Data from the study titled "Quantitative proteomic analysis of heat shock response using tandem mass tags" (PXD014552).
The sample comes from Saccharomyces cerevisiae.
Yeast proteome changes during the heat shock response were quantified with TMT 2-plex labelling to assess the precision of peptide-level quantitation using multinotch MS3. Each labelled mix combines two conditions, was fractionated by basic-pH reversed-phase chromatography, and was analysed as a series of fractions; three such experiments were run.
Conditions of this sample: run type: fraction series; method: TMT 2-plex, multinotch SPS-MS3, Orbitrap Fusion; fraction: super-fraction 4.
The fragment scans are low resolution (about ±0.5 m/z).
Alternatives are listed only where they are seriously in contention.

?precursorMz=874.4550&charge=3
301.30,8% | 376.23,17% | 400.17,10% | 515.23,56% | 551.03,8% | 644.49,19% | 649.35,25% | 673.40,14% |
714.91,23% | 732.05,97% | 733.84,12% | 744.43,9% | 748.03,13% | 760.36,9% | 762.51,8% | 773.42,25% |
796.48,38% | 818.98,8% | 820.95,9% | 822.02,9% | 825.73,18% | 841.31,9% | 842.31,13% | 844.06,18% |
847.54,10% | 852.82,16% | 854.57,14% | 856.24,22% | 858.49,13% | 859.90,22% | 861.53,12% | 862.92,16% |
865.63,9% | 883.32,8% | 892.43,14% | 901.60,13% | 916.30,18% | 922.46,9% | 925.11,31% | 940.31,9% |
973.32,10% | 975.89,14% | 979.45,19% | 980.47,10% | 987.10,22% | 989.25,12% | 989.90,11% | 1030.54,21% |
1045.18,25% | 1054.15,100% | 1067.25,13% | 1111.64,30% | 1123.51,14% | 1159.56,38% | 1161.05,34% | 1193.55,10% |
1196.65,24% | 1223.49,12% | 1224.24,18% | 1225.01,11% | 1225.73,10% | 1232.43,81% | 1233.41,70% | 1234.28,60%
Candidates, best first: {"(+229.16)-AVDEEQEELRTLSNEC(+57.02)LK(+229.16)": "confident, 99%"}
Elemental formula: C104[13C]8H187N27[15N]2O40S; Monoisotopic mass: 2620.3420 Da; Precursor mass error: +0.4 ppm; Cleavages seen: 15 of 17; Source protein: U3 small nucleolar RNA-associated protein 20 (UTP20, P35194); Location: 2398-2415; Taxon: Saccharomyces cerevisiae
Fragment matches:
376.23: y1
649.35: y3
892.43: y5
979.45: y6
1193.55: y8
732.05: y10(2+)
796.48: y11(2+)
925.11: y13(2+)
989.90: y14(2+)
1054.15: y15(2+)
1111.64: y16(2+)
1161.05: y17(2+)
301.30: b1
400.17: b2
515.23: b3
644.49: b4
773.42: b5
901.60: b6
1030.54: b7
1159.56: b8
714.91: b10(2+)
865.63: b13(2+)
922.46: b14(2+)
987.10: b15(2+)
1067.25: b16(2+)
1123.51: b17(2+)
760.36: y4-H2O
980.47: y6 M+1